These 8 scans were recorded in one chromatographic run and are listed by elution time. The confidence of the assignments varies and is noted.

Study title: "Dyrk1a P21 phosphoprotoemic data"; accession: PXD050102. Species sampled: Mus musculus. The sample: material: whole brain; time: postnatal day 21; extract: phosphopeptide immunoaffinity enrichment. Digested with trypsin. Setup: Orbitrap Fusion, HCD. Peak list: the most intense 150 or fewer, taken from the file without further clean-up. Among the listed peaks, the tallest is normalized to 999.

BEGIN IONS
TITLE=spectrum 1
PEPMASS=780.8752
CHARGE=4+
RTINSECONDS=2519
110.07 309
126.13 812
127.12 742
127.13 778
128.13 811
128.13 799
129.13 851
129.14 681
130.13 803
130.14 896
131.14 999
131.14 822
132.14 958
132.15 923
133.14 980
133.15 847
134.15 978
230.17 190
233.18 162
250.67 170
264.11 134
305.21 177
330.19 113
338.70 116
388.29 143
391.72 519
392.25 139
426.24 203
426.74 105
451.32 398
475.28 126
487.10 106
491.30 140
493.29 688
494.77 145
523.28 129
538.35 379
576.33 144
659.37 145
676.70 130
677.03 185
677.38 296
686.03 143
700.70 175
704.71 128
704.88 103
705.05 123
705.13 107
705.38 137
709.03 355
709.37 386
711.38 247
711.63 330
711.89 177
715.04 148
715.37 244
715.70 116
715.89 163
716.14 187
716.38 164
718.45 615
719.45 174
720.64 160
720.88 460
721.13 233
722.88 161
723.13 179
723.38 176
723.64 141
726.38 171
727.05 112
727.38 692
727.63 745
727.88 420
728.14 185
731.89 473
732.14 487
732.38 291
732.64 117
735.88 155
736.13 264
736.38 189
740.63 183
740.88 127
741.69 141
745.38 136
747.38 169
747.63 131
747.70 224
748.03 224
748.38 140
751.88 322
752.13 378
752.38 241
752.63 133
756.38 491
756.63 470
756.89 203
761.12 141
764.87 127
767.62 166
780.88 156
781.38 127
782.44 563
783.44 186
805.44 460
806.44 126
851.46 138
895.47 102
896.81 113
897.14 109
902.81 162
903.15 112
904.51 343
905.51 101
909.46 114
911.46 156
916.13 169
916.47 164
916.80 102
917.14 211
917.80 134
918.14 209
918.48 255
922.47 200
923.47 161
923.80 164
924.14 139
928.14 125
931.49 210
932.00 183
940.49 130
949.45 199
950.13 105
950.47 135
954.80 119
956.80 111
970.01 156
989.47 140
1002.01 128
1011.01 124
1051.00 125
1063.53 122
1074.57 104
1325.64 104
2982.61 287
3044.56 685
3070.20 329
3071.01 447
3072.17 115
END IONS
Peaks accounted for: [(110.07, "imm. H"), (126.13, "tag reporter"), (127.12, "tag reporter"), (127.13, "tag reporter"), (128.13, "tag reporter"), (128.13, "tag reporter"), (129.13, "tag reporter"), (129.14, "tag reporter"), (130.13, "tag reporter"), (130.14, "tag reporter"), (131.14, "tag reporter"), (131.14, "tag reporter"), (132.14, "tag reporter"), (132.15, "tag reporter"), (133.14, "tag reporter"), (133.15, "tag reporter"), (134.15, "tag reporter"), (305.21, "tag ion"), (391.72, "y4(2+)"), (392.25, "b1"), (426.24, "y5-H3PO4(2+)"), (426.74, "y5-H3PO4(2+) isotope"), (451.32, "y1"), (475.28, "b2-H2O"), (493.29, "b2"), (494.77, "y6-H3PO4(2+)"), (523.28, "y7-H3PO4(2+)"), (538.35, "y2"), (659.37, "b4-H2O"), (677.38, "b4"), (718.45, "y4-CH4SO"), (719.45, "y4-CH4SO isotope"), (756.38, "parent-H3PO4(4+)"), (756.63, "parent-H3PO4(4+) isotope"), (756.89, "parent-H3PO4(4+) 2nd isotope"), (764.87, "parent-CH4SO(4+)"), (780.88, "parent(4+)"), (805.44, "b5"), (806.44, "b5 isotope"), (851.46, "y5-H3PO4"), (904.51, "b6"), (905.51, "b6 isotope"), (940.49, "b12-H3PO4(2+)"), (1074.57, "b8-H3PO4")]
Peptide: (+304.21)-STPSQVTS(+79.97)EEK(+304.21)DGHS(+79.97)PM(+15.99)SK(+304.21)
Confidence in the match: 75%
Other possibilities: (+304.21)-STPSQVT(+79.97)SEEK(+304.21)DGHS(+79.97)PM(+15.99)SK(+304.21) (confidence 20%)
Protein's organism: Mus musculus

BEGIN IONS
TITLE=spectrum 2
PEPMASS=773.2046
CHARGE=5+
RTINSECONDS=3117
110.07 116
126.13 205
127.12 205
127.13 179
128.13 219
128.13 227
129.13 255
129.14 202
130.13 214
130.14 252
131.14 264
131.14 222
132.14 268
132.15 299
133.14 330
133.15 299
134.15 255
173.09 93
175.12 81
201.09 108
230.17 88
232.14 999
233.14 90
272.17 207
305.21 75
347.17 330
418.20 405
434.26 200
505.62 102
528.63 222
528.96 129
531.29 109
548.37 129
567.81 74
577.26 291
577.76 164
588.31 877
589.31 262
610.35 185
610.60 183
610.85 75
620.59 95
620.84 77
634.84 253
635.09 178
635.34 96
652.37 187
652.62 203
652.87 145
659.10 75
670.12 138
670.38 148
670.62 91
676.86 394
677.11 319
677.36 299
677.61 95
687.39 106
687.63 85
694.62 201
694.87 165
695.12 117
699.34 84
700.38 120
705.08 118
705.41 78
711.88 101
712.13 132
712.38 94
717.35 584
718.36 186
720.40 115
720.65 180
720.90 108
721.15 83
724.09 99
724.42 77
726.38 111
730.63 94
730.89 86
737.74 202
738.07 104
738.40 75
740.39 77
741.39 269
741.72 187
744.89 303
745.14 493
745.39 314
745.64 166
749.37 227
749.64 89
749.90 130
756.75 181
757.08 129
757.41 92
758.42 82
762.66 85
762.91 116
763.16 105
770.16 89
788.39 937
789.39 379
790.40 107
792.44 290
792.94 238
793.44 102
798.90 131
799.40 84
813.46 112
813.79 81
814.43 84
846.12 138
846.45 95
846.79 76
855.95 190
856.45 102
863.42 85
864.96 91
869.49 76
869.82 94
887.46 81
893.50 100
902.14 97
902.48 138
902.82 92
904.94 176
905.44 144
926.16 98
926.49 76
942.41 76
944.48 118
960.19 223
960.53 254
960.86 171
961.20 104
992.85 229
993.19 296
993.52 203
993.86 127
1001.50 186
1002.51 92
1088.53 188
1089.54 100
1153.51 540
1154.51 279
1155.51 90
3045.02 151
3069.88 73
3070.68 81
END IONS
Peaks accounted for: [(110.07, "imm. H"), (126.13, "tag reporter"), (127.12, "tag reporter"), (127.13, "tag reporter"), (128.13, "tag reporter"), (128.13, "tag reporter"), (129.13, "tag reporter"), (129.14, "tag reporter"), (130.13, "tag reporter"), (130.14, "tag reporter"), (131.14, "tag reporter"), (131.14, "tag reporter"), (132.14, "tag reporter"), (132.15, "tag reporter"), (133.14, "tag reporter"), (133.15, "tag reporter"), (134.15, "tag reporter"), (175.12, "y1"), (232.14, "y2"), (233.14, "y2 isotope"), (305.21, "tag ion"), (434.26, "b1"), (505.62, "b8(3+)"), (699.34, "y7-NH3"), (737.74, "b11(3+)"), (738.07, "b11(3+) isotope"), (738.40, "b11(3+) 2nd isotope"), (756.75, "b12(3+)"), (757.08, "b12(3+) isotope"), (757.41, "b12(3+) 2nd isotope"), (792.44, "b9-H3PO4(2+)"), (792.94, "b9-H3PO4(2+) isotope"), (793.44, "b9-H3PO4(2+) 2nd isotope"), (846.12, "b16(3+)"), (846.45, "b16(3+) isotope"), (846.79, "b16(3+) 2nd isotope"), (902.14, "b18(3+)"), (902.48, "b18(3+) isotope"), (902.82, "b18(3+) 2nd isotope"), (992.85, "b22(3+)"), (993.19, "b22(3+) isotope"), (993.52, "b22(3+) 2nd isotope"), (993.86, "b22(3+) 3rd isotope")]
Peptide: (+304.21)-EPVGHK(+304.21)EES(+79.97)PK(+304.21)GPGGGPAASGGVAEGLANGR
Confidence in the match: 85%
Other possibilities: none close
Modifications: a TMTpro tag on the N-terminus, a TMTpro tag on K6, phosphorylation on S9 and a TMTpro tag on K11
Monoisotopic mass: 3860.9992 Da
Precursor error: -3.3 ppm
Matched intensity: 32%
Backbone bonds with an ion: 9 of 30
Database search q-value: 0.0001
Protein's organism: Mus musculus

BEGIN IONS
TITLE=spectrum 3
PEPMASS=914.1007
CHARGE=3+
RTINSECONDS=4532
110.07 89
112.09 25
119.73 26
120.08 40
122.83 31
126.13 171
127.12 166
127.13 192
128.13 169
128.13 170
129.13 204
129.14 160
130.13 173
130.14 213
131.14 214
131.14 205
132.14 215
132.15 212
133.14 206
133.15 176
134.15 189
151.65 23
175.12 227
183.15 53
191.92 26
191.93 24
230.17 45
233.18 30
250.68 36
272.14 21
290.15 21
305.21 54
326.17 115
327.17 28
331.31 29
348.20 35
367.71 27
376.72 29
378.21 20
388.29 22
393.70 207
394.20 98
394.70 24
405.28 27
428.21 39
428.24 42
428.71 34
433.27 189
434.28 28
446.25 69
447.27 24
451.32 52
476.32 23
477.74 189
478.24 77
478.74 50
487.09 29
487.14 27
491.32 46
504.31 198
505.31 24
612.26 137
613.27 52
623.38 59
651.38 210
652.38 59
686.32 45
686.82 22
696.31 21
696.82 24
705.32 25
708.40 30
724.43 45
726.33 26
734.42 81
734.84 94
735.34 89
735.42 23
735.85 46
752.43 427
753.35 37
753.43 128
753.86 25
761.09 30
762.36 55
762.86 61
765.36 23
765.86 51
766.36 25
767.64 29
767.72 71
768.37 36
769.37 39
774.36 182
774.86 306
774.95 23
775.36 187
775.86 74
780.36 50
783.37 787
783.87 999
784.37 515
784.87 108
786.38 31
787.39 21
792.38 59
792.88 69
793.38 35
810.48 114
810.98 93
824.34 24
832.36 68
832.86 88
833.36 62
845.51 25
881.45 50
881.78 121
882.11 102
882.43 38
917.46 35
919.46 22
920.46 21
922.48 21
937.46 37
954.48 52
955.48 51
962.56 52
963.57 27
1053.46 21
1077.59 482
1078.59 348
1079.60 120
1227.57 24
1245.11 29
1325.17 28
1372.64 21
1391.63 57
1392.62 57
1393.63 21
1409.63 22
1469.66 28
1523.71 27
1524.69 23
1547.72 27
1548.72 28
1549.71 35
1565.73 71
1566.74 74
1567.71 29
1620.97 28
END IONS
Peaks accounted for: [(112.09, "imm. R-NH3"), (120.08, "imm. F"), (126.13, "tag reporter"), (127.12, "tag reporter"), (127.13, "tag reporter"), (128.13, "tag reporter"), (128.13, "tag reporter"), (129.13, "tag reporter"), (129.14, "tag reporter"), (130.13, "tag reporter"), (130.14, "tag reporter"), (131.14, "tag reporter"), (131.14, "tag reporter"), (132.14, "tag reporter"), (132.15, "tag reporter"), (133.14, "tag reporter"), (133.15, "tag reporter"), (134.15, "tag reporter"), (175.12, "y1"), (272.14, "y2-H2O"), (290.15, "y2"), (305.21, "tag ion"), (326.17, "internal PID"), (327.17, "internal PID isotope"), (393.70, "y7(2+)"), (394.20, "y7(2+) isotope"), (394.70, "y7(2+) 2nd isotope"), (405.28, "a1"), (428.21, "y8-H3PO4(2+)"), (428.24, "y3-H2O"), (428.71, "y8-H3PO4(2+) isotope"), (433.27, "b1"), (434.28, "b1 isotope"), (446.25, "y3"), (476.32, "a2"), (477.74, "y9-H3PO4(2+)"), (478.24, "y9-H3PO4(2+) isotope"), (478.74, "y9-H3PO4(2+) 2nd isotope"), (504.31, "b2"), (505.31, "b2 isotope"), (623.38, "a3"), (651.38, "b3"), (652.38, "b3 isotope"), (686.32, "y14-H3PO4(2+)"), (686.82, "y14-H3PO4(2+) isotope"), (724.43, "a4"), (734.42, "b4-H2O"), (734.84, "y15-H3PO4(2+)"), (735.34, "y15-H3PO4(2+) isotope"), (735.42, "b4-H2O isotope"), (735.85, "y15-H3PO4(2+) 2nd isotope"), (752.43, "b4"), (753.43, "b4 isotope"), (768.37, "y7-H2O"), (783.37, "y16-H3PO4(2+)"), (783.87, "y16-H3PO4(2+) isotope"), (784.37, "y16-H3PO4(2+) 2nd isotope"), (784.87, "y16-H3PO4(2+) 3rd isotope"), (786.38, "y7"), (787.39, "y7 isotope"), (832.36, "y16(2+)"), (832.86, "y16(2+) isotope"), (833.36, "y16(2+) 2nd isotope"), (881.45, "parent-H3PO4(3+)"), (881.78, "parent-H3PO4(3+) isotope"), (882.11, "parent-H3PO4(3+) 2nd isotope"), (954.48, "y9-H3PO4"), (955.48, "y9-H3PO4 isotope"), (962.56, "b6"), (963.57, "b6 isotope"), (1077.59, "b7"), (1078.59, "b7 isotope"), (1079.60, "b7 2nd isotope"), (1227.57, "y12-H3PO4"), (1565.73, "y16-H3PO4"), (1566.74, "y16-H3PO4 isotope")]
Peptide: (+304.21)-QAFTPIDPPSGSADVS(+79.97)PAGDRDR
Confidence in the match: 99%
Other possibilities: none close
Modifications: a TMTpro tag on the N-terminus and phosphorylation on S16
Monoisotopic mass: 2739.2826 Da
Precursor error: -0.8 ppm
Matched intensity: 76%
Backbone bonds with an ion: 10 of 22
Protein's organism: Mus musculus

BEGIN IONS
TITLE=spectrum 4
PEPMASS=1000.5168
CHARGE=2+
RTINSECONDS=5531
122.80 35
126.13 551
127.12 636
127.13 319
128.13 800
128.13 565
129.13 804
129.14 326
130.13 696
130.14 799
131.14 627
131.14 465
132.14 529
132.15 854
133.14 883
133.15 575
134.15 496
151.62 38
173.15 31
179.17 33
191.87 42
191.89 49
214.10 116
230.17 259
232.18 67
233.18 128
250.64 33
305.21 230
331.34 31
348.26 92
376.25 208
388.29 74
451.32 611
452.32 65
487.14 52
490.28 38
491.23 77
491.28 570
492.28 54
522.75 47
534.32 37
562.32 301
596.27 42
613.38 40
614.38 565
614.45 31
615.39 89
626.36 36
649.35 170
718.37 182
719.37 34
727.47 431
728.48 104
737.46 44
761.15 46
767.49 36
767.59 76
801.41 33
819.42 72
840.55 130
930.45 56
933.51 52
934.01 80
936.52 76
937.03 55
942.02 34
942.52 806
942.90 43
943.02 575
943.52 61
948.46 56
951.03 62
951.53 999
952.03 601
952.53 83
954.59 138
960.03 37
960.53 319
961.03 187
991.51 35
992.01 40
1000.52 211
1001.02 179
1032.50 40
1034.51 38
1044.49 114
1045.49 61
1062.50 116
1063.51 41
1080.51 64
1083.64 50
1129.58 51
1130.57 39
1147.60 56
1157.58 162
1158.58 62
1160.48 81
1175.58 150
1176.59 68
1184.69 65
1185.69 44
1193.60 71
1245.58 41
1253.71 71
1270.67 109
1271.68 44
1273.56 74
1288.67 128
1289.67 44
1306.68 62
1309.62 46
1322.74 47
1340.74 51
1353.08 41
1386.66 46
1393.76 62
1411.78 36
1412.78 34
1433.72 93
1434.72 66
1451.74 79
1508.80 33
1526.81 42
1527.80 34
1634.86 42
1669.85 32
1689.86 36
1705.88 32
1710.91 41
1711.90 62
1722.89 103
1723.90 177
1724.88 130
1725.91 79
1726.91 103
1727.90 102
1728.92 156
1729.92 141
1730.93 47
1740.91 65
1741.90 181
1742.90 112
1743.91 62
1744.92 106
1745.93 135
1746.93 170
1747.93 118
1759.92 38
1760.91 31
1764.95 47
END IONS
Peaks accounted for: [(126.13, "tag reporter"), (127.12, "tag reporter"), (127.13, "tag reporter"), (128.13, "tag reporter"), (128.13, "tag reporter"), (129.13, "tag reporter"), (129.14, "tag reporter"), (130.13, "tag reporter"), (130.14, "tag reporter"), (131.14, "tag reporter"), (131.14, "tag reporter"), (132.14, "tag reporter"), (132.15, "tag reporter"), (133.14, "tag reporter"), (133.15, "tag reporter"), (134.15, "tag reporter"), (305.21, "tag ion"), (348.26, "a1"), (376.25, "b1"), (451.32, "y1"), (452.32, "y1 isotope"), (491.28, "b2"), (492.28, "b2 isotope"), (534.32, "a3"), (562.32, "b3"), (614.38, "y2"), (615.39, "y2 isotope"), (649.35, "b4"), (718.37, "b5-H3PO4"), (719.37, "b5-H3PO4 isotope"), (727.47, "y3"), (728.48, "y3 isotope"), (819.42, "b6-H3PO4"), (840.55, "y4"), (948.46, "b7-H3PO4"), (951.53, "parent-H3PO4(2+)"), (952.03, "parent-H3PO4(2+) isotope"), (954.59, "y5"), (991.51, "parent-H2O(2+)"), (992.01, "parent-H2O(2+) isotope"), (1000.52, "parent(2+)"), (1001.02, "parent(2+) isotope"), (1062.50, "b8-H3PO4"), (1063.51, "b8-H3PO4 isotope"), (1083.64, "y6"), (1160.48, "b8"), (1175.58, "b9-H3PO4"), (1176.59, "b9-H3PO4 isotope"), (1184.69, "y7"), (1185.69, "y7 isotope"), (1253.71, "y8-H3PO4"), (1273.56, "b9"), (1288.67, "b10-H3PO4"), (1289.67, "b10-H3PO4 isotope"), (1340.74, "y9-H3PO4"), (1386.66, "b10"), (1411.78, "y10-H3PO4"), (1412.78, "y10-H3PO4 isotope"), (1451.74, "b11-H3PO4"), (1526.81, "y11-H3PO4"), (1527.80, "y11-H3PO4 isotope")]
Peptide: (+304.21)-ADASS(+79.97)TENILYK(+304.21)
Confidence in the match: 95%
Other possibilities: none close
Modifications: a TMTpro tag on the N-terminus, phosphorylation on S5 and a TMTpro tag on K12
Monoisotopic mass: 1999.0160 Da
Precursor error: +1.5 ppm
Matched intensity: 69%
Backbone bonds with an ion: 11 of 11
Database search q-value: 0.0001
Protein's organism: Mus musculus

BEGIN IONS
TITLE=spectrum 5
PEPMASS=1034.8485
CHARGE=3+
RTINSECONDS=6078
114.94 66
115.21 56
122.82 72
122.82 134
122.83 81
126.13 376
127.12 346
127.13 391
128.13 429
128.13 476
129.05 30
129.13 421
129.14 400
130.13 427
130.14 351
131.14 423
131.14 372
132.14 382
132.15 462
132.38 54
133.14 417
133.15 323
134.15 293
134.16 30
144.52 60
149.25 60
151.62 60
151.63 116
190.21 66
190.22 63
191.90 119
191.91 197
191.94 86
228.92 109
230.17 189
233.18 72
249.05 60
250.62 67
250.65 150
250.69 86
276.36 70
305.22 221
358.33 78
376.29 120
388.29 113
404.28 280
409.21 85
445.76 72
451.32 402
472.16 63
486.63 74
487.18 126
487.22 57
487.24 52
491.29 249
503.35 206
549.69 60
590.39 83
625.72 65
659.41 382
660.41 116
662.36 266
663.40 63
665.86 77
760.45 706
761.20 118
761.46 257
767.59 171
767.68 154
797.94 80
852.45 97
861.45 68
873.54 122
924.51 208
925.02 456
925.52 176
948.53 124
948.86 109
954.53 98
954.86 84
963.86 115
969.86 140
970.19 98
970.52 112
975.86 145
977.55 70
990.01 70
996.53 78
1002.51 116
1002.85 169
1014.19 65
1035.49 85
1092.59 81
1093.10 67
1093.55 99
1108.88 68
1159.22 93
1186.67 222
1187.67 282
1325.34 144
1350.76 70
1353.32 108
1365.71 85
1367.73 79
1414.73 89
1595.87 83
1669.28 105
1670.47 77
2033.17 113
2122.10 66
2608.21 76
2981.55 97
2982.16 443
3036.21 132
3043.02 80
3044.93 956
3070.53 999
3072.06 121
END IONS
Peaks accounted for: [(126.13, "tag reporter"), (127.12, "tag reporter"), (127.13, "tag reporter"), (128.13, "tag reporter"), (128.13, "tag reporter"), (129.13, "tag reporter"), (129.14, "tag reporter"), (130.13, "tag reporter"), (130.14, "tag reporter"), (131.14, "tag reporter"), (131.14, "tag reporter"), (132.14, "tag reporter"), (132.15, "tag reporter"), (133.14, "tag reporter"), (133.15, "tag reporter"), (134.15, "tag reporter"), (134.16, "tag reporter"), (305.22, "tag ion"), (376.29, "a1"), (404.28, "b1"), (409.21, "internal PPVD"), (451.32, "y1"), (503.35, "b2"), (590.39, "b3"), (659.41, "b4-H3PO4"), (660.41, "b4-H3PO4 isotope"), (662.36, "internal PRPPVD"), (663.40, "y3"), (760.45, "y4"), (761.46, "y4 isotope"), (797.94, "y12(2+)"), (873.54, "y5"), (924.51, "y14(2+)"), (925.02, "y14(2+) isotope"), (925.52, "y14(2+) 2nd isotope"), (1186.67, "y8"), (1187.67, "y8 isotope")]
Peptide: (+304.21)-VVSS(+79.97)PSM(+15.99)S(+79.97)PRPPVDPSELPPDK(+304.21)
Confidence in the match: 80%
Other possibilities: (+304.21)-VVSS(+79.97)PS(+79.97)M(+15.99)SPRPPVDPSELPPDK(+304.21) (confidence 10%); (+304.21)-VVSSPS(+79.97)M(+15.99)S(+79.97)PRPPVDPSELPPDK(+304.21) (confidence 5%)
Protein's organism: Mus musculus

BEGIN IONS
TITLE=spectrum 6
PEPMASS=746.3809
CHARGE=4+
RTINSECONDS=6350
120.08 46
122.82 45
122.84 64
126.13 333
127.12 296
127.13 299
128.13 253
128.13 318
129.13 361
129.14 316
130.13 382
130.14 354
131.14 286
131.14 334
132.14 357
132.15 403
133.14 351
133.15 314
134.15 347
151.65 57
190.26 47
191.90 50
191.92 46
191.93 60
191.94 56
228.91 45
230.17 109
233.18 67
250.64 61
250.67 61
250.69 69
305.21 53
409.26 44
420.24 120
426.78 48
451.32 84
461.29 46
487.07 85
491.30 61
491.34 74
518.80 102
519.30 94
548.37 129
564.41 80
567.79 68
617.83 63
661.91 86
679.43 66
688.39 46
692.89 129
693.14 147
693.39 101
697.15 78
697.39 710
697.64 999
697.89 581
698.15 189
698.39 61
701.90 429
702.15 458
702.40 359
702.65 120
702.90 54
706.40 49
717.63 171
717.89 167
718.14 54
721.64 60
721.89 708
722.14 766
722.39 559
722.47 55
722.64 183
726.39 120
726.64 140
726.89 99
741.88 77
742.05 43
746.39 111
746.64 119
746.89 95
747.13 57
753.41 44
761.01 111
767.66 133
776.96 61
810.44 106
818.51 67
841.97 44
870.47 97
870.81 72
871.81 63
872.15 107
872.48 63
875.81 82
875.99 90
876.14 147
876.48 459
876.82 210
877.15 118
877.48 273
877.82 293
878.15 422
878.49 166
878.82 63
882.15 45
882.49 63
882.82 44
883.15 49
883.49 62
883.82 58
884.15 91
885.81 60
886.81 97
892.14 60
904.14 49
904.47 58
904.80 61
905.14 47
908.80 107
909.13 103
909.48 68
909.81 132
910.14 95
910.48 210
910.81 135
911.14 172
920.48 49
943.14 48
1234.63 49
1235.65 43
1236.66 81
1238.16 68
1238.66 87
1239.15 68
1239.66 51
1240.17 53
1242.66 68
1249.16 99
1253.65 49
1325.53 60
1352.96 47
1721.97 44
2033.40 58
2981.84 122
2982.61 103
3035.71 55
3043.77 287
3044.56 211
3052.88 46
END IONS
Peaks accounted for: [(120.08, "imm. F"), (126.13, "tag reporter"), (127.12, "tag reporter"), (127.13, "tag reporter"), (128.13, "tag reporter"), (128.13, "tag reporter"), (129.13, "tag reporter"), (129.14, "tag reporter"), (130.13, "tag reporter"), (130.14, "tag reporter"), (131.14, "tag reporter"), (131.14, "tag reporter"), (132.14, "tag reporter"), (132.15, "tag reporter"), (133.14, "tag reporter"), (133.15, "tag reporter"), (134.15, "tag reporter"), (305.21, "tag ion"), (420.24, "b1"), (426.78, "b2(2+)"), (451.32, "y1"), (461.29, "b3-H3PO4(2+)"), (518.80, "b4-H3PO4(2+)"), (519.30, "b4-H3PO4(2+) isotope"), (564.41, "y2"), (567.79, "b4(2+)"), (661.91, "y9(2+)"), (679.43, "y3"), (721.89, "parent-H3PO4(4+)"), (722.14, "parent-H3PO4(4+) isotope"), (722.39, "parent-H3PO4(4+) 2nd isotope"), (722.64, "parent-H3PO4(4+) 3rd isotope"), (741.88, "parent-H2O(4+)"), (776.96, "y11(2+)"), (818.51, "y4-NH3"), (875.99, "y13-H3PO4(2+)")]
Peptide: (+304.21)-DK(+304.21)S(+79.97)DS(+79.97)ETEGLVFARDLK(+304.21)
Confidence in the match: 95%
Other possibilities: (+304.21)-DK(+304.21)S(+79.97)DSET(+79.97)EGLVFARDLK(+304.21) (confidence 5%)
Modifications: a TMTpro tag on the N-terminus, a TMTpro tag on K2, phosphorylation on S3, phosphorylation on S5 and a TMTpro tag on K17
Monoisotopic mass: 2981.4970 Da
Precursor error: -0.8 ppm
Matched intensity: 39%
Backbone bonds with an ion: 8 of 16
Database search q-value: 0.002
Protein's organism: Mus musculus

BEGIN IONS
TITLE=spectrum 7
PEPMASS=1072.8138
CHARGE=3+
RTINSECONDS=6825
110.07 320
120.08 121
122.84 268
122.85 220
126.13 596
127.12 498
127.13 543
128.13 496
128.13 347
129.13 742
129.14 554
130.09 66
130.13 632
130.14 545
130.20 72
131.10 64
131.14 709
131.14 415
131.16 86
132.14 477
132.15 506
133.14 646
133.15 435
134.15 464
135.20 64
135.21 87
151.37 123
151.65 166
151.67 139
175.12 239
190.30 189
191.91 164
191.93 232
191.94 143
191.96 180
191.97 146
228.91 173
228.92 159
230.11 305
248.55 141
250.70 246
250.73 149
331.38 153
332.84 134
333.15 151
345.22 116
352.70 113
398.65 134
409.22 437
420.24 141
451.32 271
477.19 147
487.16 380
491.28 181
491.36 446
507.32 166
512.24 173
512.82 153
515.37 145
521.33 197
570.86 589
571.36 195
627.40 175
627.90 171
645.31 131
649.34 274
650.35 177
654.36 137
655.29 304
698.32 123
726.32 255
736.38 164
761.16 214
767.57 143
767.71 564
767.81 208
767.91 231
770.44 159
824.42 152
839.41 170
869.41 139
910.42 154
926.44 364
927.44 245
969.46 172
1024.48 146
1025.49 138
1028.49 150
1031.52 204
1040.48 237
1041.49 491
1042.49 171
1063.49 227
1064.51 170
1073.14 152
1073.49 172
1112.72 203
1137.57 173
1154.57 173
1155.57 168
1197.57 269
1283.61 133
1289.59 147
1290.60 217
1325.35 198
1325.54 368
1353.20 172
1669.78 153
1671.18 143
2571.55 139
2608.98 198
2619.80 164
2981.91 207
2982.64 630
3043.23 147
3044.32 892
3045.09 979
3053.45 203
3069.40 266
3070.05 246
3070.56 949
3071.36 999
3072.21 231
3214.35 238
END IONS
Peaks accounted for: [(110.07, "imm. H"), (120.08, "imm. F"), (126.13, "tag reporter"), (127.12, "tag reporter"), (127.13, "tag reporter"), (128.13, "tag reporter"), (128.13, "tag reporter"), (129.13, "tag reporter"), (129.14, "tag reporter"), (130.13, "tag reporter"), (130.14, "tag reporter"), (131.14, "tag reporter"), (131.14, "tag reporter"), (132.14, "tag reporter"), (132.15, "tag reporter"), (133.14, "tag reporter"), (133.15, "tag reporter"), (134.15, "tag reporter"), (175.12, "y1"), (409.22, "y3"), (645.31, "y11(2+)"), (649.34, "b3"), (650.35, "b3 isotope"), (655.29, "y5"), (726.32, "y6"), (736.38, "b4"), (839.41, "y7"), (910.42, "y16-H2O(2+)"), (926.44, "y8"), (927.44, "y8 isotope"), (1040.48, "y18(2+)"), (1063.49, "y9"), (1289.59, "y11"), (1290.60, "y11 isotope")]
Peptide: (+304.21)-SEQSS(+79.97)M(+15.99)SIEFGQESPEHSLAMDFSR
Confidence in the match: 60%
Other possibilities: (+304.21)-SEQSSM(+15.99)S(+79.97)IEFGQESPEHSLAMDFSR (confidence 20%); (+304.21)-SEQSSM(+15.99)SIEFGQES(+79.97)PEHSLAMDFSR (confidence 5%)
Protein's organism: Mus musculus

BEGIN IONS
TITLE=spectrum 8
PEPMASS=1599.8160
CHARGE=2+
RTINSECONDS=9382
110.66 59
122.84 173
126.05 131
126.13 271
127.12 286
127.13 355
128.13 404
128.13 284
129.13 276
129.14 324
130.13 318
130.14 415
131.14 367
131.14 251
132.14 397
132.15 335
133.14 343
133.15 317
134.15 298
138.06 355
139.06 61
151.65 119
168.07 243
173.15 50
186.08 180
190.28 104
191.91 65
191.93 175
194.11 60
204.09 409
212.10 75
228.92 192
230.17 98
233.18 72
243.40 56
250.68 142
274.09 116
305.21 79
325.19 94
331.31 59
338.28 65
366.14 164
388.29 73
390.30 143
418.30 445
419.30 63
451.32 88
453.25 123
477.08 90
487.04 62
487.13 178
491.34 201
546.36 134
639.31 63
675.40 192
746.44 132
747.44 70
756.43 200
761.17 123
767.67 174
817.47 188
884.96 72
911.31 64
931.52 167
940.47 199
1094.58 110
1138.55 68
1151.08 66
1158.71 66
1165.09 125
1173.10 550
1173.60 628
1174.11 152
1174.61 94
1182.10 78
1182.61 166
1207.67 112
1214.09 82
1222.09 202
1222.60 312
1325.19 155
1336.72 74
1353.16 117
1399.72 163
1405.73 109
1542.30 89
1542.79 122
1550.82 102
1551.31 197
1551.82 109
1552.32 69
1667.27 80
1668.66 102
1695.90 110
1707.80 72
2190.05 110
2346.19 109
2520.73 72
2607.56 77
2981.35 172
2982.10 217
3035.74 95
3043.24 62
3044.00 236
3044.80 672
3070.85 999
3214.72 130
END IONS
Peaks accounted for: [(126.13, "tag reporter"), (127.12, "tag reporter"), (127.13, "tag reporter"), (128.13, "tag reporter"), (128.13, "tag reporter"), (129.13, "tag reporter"), (129.14, "tag reporter"), (130.13, "tag reporter"), (130.14, "tag reporter"), (131.14, "tag reporter"), (131.14, "tag reporter"), (132.14, "tag reporter"), (132.15, "tag reporter"), (133.14, "tag reporter"), (133.15, "tag reporter"), (134.15, "tag reporter"), (305.21, "tag ion"), (325.19, "internal PNL"), (390.30, "a1"), (418.30, "b1"), (419.30, "b1 isotope"), (453.25, "internal PNLQ"), (546.36, "b2"), (675.40, "b3"), (746.44, "b4"), (747.44, "b4 isotope"), (756.43, "y7"), (817.47, "b5"), (931.52, "b6"), (1094.58, "b7"), (1173.10, "b18-H3PO4(2+)"), (1173.60, "b18-H3PO4(2+) isotope"), (1174.11, "b18-H3PO4(2+) 2nd isotope"), (1174.61, "b18-H3PO4(2+) 3rd isotope"), (1207.67, "b8"), (1222.09, "b18(2+)"), (1222.60, "b18(2+) isotope"), (1336.72, "b9"), (1405.73, "b10-H3PO4"), (1550.82, "parent-H3PO4(2+)"), (1695.90, "y15")]
Peptide: (+304.21)-LQEAANYIES(+79.97)PDRETILDPNLQATL
Confidence in the match: 90%
Other possibilities: none close
Modifications: a TMTpro tag on the N-terminus and phosphorylation on S10
Monoisotopic mass: 3197.5818 Da
Precursor error: +11.1 ppm
Matched intensity: 51%
Backbone bonds with an ion: 11 of 24
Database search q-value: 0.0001
Protein's organism: Mus musculus